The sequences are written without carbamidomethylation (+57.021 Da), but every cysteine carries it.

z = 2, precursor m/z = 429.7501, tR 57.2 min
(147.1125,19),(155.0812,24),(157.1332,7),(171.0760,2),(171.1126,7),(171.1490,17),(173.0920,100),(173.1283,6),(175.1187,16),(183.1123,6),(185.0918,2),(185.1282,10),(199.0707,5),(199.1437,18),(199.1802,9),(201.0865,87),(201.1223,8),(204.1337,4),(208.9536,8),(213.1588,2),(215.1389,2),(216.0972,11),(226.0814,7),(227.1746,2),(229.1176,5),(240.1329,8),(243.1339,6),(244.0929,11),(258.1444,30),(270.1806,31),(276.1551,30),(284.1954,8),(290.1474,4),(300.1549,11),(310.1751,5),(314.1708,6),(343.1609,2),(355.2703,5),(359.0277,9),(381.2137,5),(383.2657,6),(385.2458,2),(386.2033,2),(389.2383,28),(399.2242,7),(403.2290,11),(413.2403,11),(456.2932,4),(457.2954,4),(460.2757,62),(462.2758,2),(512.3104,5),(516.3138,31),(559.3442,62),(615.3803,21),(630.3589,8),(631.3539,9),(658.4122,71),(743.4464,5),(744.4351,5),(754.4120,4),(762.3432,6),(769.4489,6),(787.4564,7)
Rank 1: AEVVALEK
Confidence: 99%
Intensity explained: 71%
Bond coverage: 7 of 7
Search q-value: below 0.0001
Protein: Peptide chain release factor 2 (prfB, Q6MMY2)
Residues: 49-56
Protein's organism: Bdellovibrio bacteriovorus
Stretches of unproven order: none
Fragment assignments: 173.0920 [a2], 201.0865 [b2], 658.4122 [y6], 460.2757 [y4], 559.3442 [y5], 270.1806 [VVA internal], 276.1551 [y2], 258.1444 [y2-H2O], 389.2383 [y3], 147.1125 [y1], 199.1437 [VV internal], 171.1490 [VV-CO internal], 413.2403 [VALE internal], 300.1549 [b3], 185.1282 [AL internal], 284.1954 [VAL internal], 201.1223 [EV-CO internal], 171.1126 [VA internal], 399.2242 [b4], 157.1332 [AL-CO internal], 787.4564 [y7], 383.2657 [VVAL internal], 314.1708 [ALE internal], 243.1339 [LE internal], 769.4489 [y7-H2O], 381.2137 [b4-H2O], 229.1176 [EV internal], 215.1389 [LE-CO internal]

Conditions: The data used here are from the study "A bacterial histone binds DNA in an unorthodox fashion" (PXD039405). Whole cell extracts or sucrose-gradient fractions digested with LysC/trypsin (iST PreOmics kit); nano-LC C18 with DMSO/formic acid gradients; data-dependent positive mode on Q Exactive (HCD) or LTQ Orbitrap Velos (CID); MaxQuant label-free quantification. Recorded for this sample: organism: Bdellovibrio bacteriovorus; material: cells; extract: whole cell extract; method: Q Exactive, HCD, 120 min gradient. Protease for the digest: trypsin. Peptide fragmentation: HCD.